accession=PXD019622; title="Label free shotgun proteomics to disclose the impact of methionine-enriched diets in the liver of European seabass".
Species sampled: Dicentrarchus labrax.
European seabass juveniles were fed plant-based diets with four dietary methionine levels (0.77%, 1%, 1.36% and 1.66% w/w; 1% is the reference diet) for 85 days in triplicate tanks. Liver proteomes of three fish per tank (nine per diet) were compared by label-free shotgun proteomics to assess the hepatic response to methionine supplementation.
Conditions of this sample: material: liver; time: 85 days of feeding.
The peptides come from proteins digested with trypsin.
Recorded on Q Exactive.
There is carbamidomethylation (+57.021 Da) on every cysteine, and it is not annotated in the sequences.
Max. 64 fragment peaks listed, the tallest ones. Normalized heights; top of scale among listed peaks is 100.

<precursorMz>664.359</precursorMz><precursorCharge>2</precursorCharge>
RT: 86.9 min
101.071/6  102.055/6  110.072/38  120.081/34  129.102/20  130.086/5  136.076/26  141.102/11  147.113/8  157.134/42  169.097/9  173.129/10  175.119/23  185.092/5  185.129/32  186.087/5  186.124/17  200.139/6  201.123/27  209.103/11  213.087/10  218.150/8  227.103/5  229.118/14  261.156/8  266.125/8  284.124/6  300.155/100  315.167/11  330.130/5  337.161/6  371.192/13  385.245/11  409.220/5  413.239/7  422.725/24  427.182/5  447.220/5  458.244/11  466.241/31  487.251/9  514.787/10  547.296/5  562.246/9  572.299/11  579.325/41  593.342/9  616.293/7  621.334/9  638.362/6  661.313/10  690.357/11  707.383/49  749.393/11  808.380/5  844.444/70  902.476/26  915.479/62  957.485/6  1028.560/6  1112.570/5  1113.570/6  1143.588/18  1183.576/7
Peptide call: ALDIAHQLGFSR
Estimated probability: 99%
Bond coverage: 9 of 11; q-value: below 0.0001; Neutral mass: 1326.703 Da; Residues whose order the peaks leave open: A1-L2, F10-S11
Ions assigned: {"175.119": "y1 +R", "409.220": "y3 +FS", "466.241": "y4 +G", "579.325": "y5 +L", "707.383": "y6 +Q", "844.444": "y7 +H", "422.725": "y7(2+)", "915.479": "y8 +A", "458.244": "y8(2+)", "1028.560": "y9 +I", "514.787": "y9(2+)", "1143.588": "y10 +D", "572.299": "y10(2+)", "185.129": "b2 +AL", "300.155": "b3 +D", "413.239": "b4 +I", "621.334": "b6 +AH", "749.393": "b7 +Q", "690.357": "y6-NH3", "902.476": "b9-NH3", "157.134": "a2", "385.245": "a4", "593.342": "a6", "201.123": "int LD-CO", "209.103": "int AH", "229.118": "int LD", "266.125": "int HQ", "337.161": "int AHQ", "101.071": "Q immonium", "110.072": "H immonium", "120.081": "F immonium"}